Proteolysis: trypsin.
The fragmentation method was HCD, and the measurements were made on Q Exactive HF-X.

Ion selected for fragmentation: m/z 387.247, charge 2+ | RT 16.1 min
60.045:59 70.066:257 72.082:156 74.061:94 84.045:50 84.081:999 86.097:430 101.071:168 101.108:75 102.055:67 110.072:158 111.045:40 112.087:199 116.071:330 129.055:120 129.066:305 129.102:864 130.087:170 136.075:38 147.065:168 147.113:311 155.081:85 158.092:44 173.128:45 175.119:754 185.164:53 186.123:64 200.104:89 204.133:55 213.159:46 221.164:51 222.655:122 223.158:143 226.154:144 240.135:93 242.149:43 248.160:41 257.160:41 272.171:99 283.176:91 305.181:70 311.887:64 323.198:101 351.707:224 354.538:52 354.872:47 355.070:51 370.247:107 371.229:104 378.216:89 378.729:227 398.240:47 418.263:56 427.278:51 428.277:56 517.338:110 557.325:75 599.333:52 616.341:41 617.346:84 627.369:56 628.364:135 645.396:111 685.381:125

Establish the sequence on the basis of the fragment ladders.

Since the precursor at m/z 387.247 has charge 2+, its neutral mass is 772.479 Da.

With water plus a proton (19.018) as the starting point, the y ladder from the C-terminus reads:
y1 147.113: +128.095 = K
y2 248.160: +101.047 = T
y3 305.181: +57.021 = G
y4 418.263: +113.082 = L/I
y5 517.338: +99.075 = V
y6 645.396: +128.058 = Q
Delta mass, final y ion to intact peptide (MH+): 128.09 = K

We match the spectrum to KQVLGTK, calculated mass 772.481 Da. Caveat: nothing in these steps tells L from I.

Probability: 99%
Fragment annotation: 72.08: Imm-V, 74.06: Imm-T, 84.05: Imm-Q-NH3, 84.08: Imm-K-NH3, 86.10: Imm-L/I, 101.07: Imm-Q, 101.11: a1, 129.10: y1-H2O, 130.09: y1-NH3, 147.11: y1, 226.15: b4-H2O 2+, 240.14: b2-NH3, 248.16: y2, 257.16: b2, 305.18: y3, 323.20: y6 2+, 371.23: internal VLGT, 378.73: p-NH3 2+, 398.24: internal QVLG, 418.26: y4, 517.34: y5, 628.36: y6-NH3, 645.40: y6